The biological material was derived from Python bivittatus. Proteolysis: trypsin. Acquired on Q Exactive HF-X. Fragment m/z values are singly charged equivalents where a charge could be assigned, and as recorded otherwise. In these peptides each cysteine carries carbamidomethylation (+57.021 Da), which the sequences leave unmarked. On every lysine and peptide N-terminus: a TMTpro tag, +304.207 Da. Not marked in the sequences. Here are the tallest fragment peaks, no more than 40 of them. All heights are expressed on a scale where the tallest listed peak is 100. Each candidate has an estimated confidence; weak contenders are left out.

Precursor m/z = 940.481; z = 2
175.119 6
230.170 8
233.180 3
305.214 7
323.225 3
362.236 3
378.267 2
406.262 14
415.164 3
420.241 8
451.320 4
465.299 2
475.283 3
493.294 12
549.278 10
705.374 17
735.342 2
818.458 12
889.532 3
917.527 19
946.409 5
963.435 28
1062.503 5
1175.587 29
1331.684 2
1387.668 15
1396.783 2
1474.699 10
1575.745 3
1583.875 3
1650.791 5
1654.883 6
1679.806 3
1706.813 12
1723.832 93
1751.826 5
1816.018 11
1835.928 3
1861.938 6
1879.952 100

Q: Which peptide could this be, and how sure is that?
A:
- TSPDLVPMGEWTSR (99%)

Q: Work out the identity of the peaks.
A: y1 at 175.119 | y4 at 549.278 | y6 at 735.342 | y8 at 963.435 | y9 at 1062.503 | y10 at 1175.587 | y12 at 1387.668 | y13 at 1474.699 | b1 at 406.262 | b2 at 493.294 | b4 at 705.374 | b5 at 818.458 | b6 at 917.527 | b10 at 1331.684 | y8-NH3 at 946.409 | b2-H2O at 475.283 | a1 at 378.267 | a2 at 465.299 | a6 at 889.532 | p at 1879.952 | int. PMGE at 415.164 | cleaved tag at 305.214

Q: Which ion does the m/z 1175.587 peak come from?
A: m/z 1175.587, ion y10, the last 10 residues (LVPMGEWTSR), charge 1+.

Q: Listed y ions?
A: y1, y4, y6, y8, y9, y10, y12 and y13.

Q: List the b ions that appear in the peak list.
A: b1, b2, b4, b5, b6 and b10.

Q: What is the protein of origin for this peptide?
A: AP-2 complex subunit alpha (LOC103060788, A0A9F2W790), residues 102 to 115.